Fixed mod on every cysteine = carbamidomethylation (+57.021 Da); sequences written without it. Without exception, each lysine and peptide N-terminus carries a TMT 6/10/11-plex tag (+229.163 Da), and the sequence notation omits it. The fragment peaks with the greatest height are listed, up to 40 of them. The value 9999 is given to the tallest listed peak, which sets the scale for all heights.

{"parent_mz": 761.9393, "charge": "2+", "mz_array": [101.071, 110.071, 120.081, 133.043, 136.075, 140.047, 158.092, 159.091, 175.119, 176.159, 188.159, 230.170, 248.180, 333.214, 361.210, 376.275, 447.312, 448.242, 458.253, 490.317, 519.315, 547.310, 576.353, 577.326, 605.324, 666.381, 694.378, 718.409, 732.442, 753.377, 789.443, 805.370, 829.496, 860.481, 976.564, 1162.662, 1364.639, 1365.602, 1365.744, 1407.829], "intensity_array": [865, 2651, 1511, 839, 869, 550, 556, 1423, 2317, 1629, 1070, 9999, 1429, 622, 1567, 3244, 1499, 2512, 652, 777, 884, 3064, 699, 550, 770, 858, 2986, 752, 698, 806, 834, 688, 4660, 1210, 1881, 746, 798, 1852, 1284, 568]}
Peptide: MSVFPGVEAK, 0.99
Molecular formula: C64[13C]8H117N13[15N]2O18S; Monoisotopic mass: 1521.8631 Da; Explained intensity: 59%; Bond coverage: 8 of 9; Species: Nematostella vectensis; Neutral mass: 1521.864 Da; Stretches of unproven order: G6-V7
Fragment ions: {"y1+": 376.275, "y2+": 447.312, "y3+": 576.353, "y5+": 732.442, "y6+": 829.496, "y7+": 976.564, "y9+": 1162.662, "b1+": 361.210, "b2+": 448.242, "b3+": 547.310, "b4+": 694.378, "a1+": 333.214, "a3+": 519.315, "a4+": 666.381, "F immonium": 120.081, "whole tag": 230.170}

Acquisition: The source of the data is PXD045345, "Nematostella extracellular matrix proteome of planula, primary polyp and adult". Biological source: Nematostella vectensis. Conditions of this sample: material: decellularized mesoglea (extracellular matrix). Digested with trypsin. Acquired on Q Exactive.